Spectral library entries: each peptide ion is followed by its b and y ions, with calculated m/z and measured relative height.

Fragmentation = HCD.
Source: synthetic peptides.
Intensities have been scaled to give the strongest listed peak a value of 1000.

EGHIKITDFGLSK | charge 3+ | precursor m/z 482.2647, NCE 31
m=147.113;h=914 y1
m=187.071;h=137 b2
m=219.111;h=113 b4^2
m=234.145;h=750 y2
m=276.163;h=97 y5^2
m=324.130;h=451 b3
m=339.700;h=85 b6^2
m=347.229;h=183 y3
m=384.200;h=151 y7^2
m=404.250;h=724 y4
m=437.214;h=367 b4
m=447.738;h=108 b8^2
m=504.790;h=286 y9^2
m=551.319;h=1000 y5
m=561.332;h=306 y10^2
m=565.309;h=225 b5
m=629.861;h=188 y11^2
m=658.372;h=117 y12^2
m=666.346;h=937 y6
m=678.393;h=124 b6
m=767.393;h=978 y7
m=880.477;h=220 y8
m=1098.558;h=140 b10

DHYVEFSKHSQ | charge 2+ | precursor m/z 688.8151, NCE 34
m=147.076;h=50 y1
m=234.108;h=76 y2
m=253.093;h=1000 b2
m=371.167;h=248 y3
m=416.156;h=474 b3
m=499.262;h=50 y4
m=515.225;h=78 b4
m=562.772;h=6 y9^2
m=572.265;h=12 b9^2
m=586.294;h=57 y5
m=615.781;h=27 b10^2
m=631.302;h=41 y10^2
m=644.267;h=60 b5
m=733.363;h=65 y6
m=791.336;h=22 b6
m=862.405;h=86 y7
m=878.368;h=11 b7
m=961.474;h=112 y8
m=1006.463;h=12 b8
m=1124.537;h=107 y9
m=1230.554;h=3 b10

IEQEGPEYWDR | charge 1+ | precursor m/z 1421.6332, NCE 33
m=175.119;h=1000 y1
m=476.225;h=99 y3
m=639.289;h=357 y4
m=922.405;h=818 y7
m=1179.506;h=241 y9